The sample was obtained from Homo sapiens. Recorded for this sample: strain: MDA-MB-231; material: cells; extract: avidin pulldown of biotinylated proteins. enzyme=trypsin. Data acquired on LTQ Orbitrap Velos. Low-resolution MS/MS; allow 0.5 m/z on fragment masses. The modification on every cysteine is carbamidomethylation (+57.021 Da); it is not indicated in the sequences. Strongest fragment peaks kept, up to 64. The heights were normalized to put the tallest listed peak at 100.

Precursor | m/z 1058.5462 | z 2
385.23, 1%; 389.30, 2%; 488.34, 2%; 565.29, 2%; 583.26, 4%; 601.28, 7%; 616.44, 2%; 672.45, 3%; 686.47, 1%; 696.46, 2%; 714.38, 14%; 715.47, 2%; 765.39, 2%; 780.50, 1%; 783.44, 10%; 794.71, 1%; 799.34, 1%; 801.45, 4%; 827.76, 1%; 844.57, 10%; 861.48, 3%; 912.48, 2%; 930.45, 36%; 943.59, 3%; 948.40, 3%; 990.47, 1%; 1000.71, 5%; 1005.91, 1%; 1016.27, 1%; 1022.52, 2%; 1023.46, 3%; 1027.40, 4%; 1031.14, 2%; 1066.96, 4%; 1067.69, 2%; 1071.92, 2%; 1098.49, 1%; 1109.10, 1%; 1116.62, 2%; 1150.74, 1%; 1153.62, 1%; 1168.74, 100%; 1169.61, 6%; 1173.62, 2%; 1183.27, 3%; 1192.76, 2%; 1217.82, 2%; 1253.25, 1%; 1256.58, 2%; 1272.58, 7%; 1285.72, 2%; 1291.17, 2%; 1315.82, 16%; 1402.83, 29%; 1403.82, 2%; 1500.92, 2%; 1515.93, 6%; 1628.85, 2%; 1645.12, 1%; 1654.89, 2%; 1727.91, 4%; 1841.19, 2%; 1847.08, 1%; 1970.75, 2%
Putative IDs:
1) [Acetyl]-VQDSEISFPAGVEVQVLEK (prob. 0.90)
PTMs: acetylation on the N-terminus; Molecular formula: C94H150N22O33; Calculated mass: 2115.0736 Da; Error: +2.0 ppm; Intensity explained: 82%; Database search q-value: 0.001; Taxon: Homo sapiens; Residues whose order the peaks leave open: V1-D3, S4-E5, P9-A10, E18-K19
Fragment ions: 385.23 is b3; 389.30 is y3; 488.34 is y4; 583.26 is b5-H2O; 601.28 is b5; 616.44 is y5; 714.38 is b6; 715.47 is y6; 783.44 is b7-H2O; 801.45 is b7; 844.57 is y7; 930.45 is b8-H2O; 943.59 is y8; 948.40 is b8; 1000.71 is y9; 1027.40 is b9-H2O; 1116.62 is b10; 1150.74 is y11-H2O; 1168.74 is y11; 1169.61 is y11 M+1; 1173.62 is b11; 1272.58 is b12; 1315.82 is y12; 1402.83 is y13; 1403.82 is y13 M+1; 1500.92 is b14; 1515.93 is y14; 1628.85 is b15; 1727.91 is b16; 1841.19 is b17